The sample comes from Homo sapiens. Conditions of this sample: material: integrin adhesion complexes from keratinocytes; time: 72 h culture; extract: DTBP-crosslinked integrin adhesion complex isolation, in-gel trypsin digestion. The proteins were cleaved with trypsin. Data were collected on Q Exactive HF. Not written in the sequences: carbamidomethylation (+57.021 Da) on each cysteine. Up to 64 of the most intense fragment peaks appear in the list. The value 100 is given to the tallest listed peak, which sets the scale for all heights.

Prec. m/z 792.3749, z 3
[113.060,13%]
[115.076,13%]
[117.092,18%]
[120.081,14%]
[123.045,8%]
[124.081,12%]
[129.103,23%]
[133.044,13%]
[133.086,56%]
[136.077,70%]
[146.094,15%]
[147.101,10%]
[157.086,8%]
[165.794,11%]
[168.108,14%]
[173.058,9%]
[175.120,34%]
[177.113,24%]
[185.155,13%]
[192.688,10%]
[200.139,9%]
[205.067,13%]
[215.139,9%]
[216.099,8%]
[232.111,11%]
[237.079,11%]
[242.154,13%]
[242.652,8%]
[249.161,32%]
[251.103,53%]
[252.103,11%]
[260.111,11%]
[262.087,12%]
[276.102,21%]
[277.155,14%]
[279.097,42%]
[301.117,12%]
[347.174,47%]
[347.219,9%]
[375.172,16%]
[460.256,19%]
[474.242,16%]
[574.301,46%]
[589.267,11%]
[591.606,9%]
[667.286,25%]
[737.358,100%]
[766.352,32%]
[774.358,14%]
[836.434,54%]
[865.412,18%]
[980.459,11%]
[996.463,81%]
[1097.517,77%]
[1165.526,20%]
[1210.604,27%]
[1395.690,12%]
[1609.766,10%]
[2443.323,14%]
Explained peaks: y1 (175.120), y3 (347.174), y4 (460.256), y5 (574.301), y6 (737.358), y7 (836.434), y8 (996.463), y9 (1097.517), y10 (1210.604), y12 (1395.690), y14 (1609.766), b2 (279.097), b6 (667.286), b7 (766.352), b8 (865.412), b9 (980.459), b11 (1165.526), a2 (251.103), DG internal (173.058), GM[+15.9949] internal (205.067), LT internal (215.139), CV-CO internal (232.111), QL internal (242.154), YI-CO internal (249.161), CV internal (260.111), TC internal (262.087), GM[+15.9949]A internal (276.102), YI internal (277.155), DGQ internal (301.117), LTC internal (375.172), LTCV internal (474.242), imm. C(cam) (133.044), imm. Y (136.077)
Top hit: DYIGM[+15.9949]AVVDGQLTCVYNLGDR
Match probability: 99%
Modified residues: oxidation on M5
Calculated monoisotopic mass: 2374.0933 Da
Error: +4.0 ppm
Cleavages seen: 14 of 20
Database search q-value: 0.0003
Organism: Homo sapiens
Observed mass: 2374.103 Da
Order taken from the database: D1-Y2, I3-A6, G10-Q11, G19-D20